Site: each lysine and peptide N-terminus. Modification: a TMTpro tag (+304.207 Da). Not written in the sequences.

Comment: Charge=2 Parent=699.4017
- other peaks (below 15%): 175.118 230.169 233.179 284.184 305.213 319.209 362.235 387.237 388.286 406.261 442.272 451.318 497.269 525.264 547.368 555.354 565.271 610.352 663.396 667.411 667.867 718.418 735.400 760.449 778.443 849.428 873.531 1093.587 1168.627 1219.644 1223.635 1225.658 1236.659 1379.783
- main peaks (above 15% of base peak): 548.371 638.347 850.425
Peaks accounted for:
m/z 451.318: y(1)+ +K
m/z 548.371: y(2)+ +P
m/z 663.396: y(3)+ +D
m/z 760.449: y(4)+ +P
m/z 873.531: y(5)+ +L
m/z 362.235: b(1)+ +G
m/z 525.264: b(2)+ +M(+31.99)
m/z 638.347: b(3)+ +L
m/z 735.400: b(4)+ +P
m/z 850.425: b(5)+ +D
m/z 497.269: a(2)+
m/z 610.352: a(3)+
m/z 305.213: cleaved tag
First choice: GM(+31.99)LPDPK - strong
Modifications: dioxidation on M2
Formula: C49[13C]14H106N10[15N]4O18S
Theoretical neutral mass: 1396.7881 Da
Error: +0.5 ppm
Bonds covered: 6 of 6

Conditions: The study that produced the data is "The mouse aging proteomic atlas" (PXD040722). Biological source: Mus musculus. Proteomic atlas of aging across eight mouse tissues (aorta, brain, heart, kidney, liver, lung, gastrocnemius muscle, abdominal skin) from male mice aged 6, 15, 24 and 30 months, with 4 biological replicates per age. Whole-tissue lysates and, for five tissues, a low-soluble protein-enriched fraction were analysed with TMT16plex labelling, so each multiplexed run combines all ages. Cleavage enzyme: trypsin. Measurements were performed with Orbitrap Fusion Lumos as the instrument.